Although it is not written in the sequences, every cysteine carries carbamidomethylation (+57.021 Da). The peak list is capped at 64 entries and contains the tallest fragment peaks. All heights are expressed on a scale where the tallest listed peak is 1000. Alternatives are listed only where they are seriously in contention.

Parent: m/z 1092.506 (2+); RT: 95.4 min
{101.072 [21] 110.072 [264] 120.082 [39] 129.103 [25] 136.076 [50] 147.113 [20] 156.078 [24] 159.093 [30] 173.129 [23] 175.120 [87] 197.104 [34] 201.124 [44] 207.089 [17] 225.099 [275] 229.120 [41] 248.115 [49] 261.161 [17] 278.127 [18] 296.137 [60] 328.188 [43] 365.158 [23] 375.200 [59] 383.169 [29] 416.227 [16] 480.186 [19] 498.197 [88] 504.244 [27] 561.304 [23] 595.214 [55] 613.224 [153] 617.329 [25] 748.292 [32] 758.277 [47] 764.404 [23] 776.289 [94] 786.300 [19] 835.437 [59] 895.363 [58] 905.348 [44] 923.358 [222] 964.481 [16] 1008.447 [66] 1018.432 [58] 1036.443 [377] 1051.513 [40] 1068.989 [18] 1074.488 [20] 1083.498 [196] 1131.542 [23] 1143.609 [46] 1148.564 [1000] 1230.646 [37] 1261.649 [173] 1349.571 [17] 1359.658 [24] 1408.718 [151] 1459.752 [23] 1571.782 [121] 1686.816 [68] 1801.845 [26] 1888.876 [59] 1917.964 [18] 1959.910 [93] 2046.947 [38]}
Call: HSASDDYFIPSQ(deam)AFLEAER
ID confidence: almost certain
PTMs: deamidation on Q12 | Elemental formula: C97H138N24O34 | Explained intensity: 89% | Bond coverage: 17 of 18 | Source protein: SPARC-like protein 1 (SPARCL1, Q14515) | Position in protein: 355-373 | Order not shown by the fragments: A17-E18
Interpreted peaks:
y10 1148.564
b9 1036.443
b2 225.099
imm(H) 110.072
b8 923.358
p-H2O++ 1083.498
y11 1261.649
b6 613.224
y12 1408.718
y13 1571.782
b7 776.289
y17 1959.910
b5 498.197
y1 175.120
y14 1686.816
a9 1008.447
b3 296.137
y3 375.200
y7 835.437
y16 1888.876
a8 895.363
b9-H2O 1018.432
b6-H2O 595.214
imm(Y) 136.076
b7-H2O 758.277
b8-H2O 905.348
y9 1051.513
imm(F) 120.082
y18 2046.947
a2 197.104
a7 748.292
b4 383.169
y4 504.244
y15 1801.845
y5 617.329
y6 764.404
b4-H2O 365.158
y10-NH3 1131.542
b5-H2O 480.186
b3-H2O 278.127
FI internal 261.161
b2-H2O 207.089
b12 1349.571
y8 964.481

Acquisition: The sample derives from Homo sapiens. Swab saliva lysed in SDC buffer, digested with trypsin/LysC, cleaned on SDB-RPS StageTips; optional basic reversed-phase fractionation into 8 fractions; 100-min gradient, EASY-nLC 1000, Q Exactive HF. The sample: material: saliva; clinical group: healthy. Protease: trypsin. Ions fragmented via HCD.